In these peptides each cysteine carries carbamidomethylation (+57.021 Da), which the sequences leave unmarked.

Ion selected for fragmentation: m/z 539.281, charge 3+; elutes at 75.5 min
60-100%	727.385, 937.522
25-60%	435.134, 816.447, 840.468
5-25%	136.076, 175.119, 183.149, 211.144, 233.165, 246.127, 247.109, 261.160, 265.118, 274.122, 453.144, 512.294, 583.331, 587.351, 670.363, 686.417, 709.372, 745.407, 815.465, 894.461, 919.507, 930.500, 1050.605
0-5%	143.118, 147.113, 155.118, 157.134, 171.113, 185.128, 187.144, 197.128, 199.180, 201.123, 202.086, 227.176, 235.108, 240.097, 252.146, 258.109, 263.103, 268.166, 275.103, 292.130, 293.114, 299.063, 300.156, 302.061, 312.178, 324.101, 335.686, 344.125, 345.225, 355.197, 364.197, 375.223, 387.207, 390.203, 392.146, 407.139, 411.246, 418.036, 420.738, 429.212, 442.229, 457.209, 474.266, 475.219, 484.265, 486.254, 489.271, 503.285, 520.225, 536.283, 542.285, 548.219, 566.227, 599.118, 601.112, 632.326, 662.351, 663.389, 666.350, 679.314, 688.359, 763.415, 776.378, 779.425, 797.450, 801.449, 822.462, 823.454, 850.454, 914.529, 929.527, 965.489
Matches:
1. EYCILPLGSATVHR, 0.99
PTMs: only the fixed ones
Monoisotopic mass: 1614.8188 Da
Explained intensity: 68%
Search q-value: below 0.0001
Protein match: ATPase AAA-type core domain-containing protein (g.40601, A0A1B6F8W8)
Location: 8-21
Observed mass: 1614.821 Da
Stretches of unproven order: E1-Y2
Fragment annotation: 136.08 is Y immonium | 143.12 is int LG-CO | 171.11 is int LG | 175.12 is y1 | 183.15 is int LP-CO | 199.18 is int IL-CO | 201.12 is int TV | 211.14 is int LP | 227.18 is int IL | 246.13 is int CI-CO | 265.12 is a2 | 268.17 is int PLG | 274.12 is int CI | 275.10 is b2-H2O | 293.11 is b2 | 312.18 is y2 | 324.10 is int YC | 335.69 is y6 2+ | 355.20 is int PLGS | 364.20 is y7 2+ | 387.21 is int CIL | 411.25 is y3 | 420.74 is y8 2+ | 435.13 is b3-H2O | 453.14 is b3 | 512.29 is y4 | 548.22 is b4-H2O | 566.23 is b4 | 583.33 is y5 | 670.36 is y6 | 679.31 is b5 | 709.37 is y7-H2O | 727.39 is y7 | 822.46 is y8-H2O | 840.47 is y8 | 919.51 is y9-H2O | 937.52 is y9 | 1050.61 is y10
Likely co-fragmented peptide: FDEVLEGLR (2+), giving 263.10 is b2 | 345.23 is y3 | 392.15 is b3 | 474.27 is y4 | 587.35 is y5 | 686.42 is y6 | 815.47 is y7

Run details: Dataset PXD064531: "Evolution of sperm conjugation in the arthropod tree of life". Sample conditions: organism: Cuerna striata; material: spermatostyles (pooled from several males); extract: SDS-PAGE gel slice, in-gel tryptic digest; fraction: gel slice 2. The protein sample was treated with trypsin for digestion. Instrument: Orbitrap Fusion Lumos.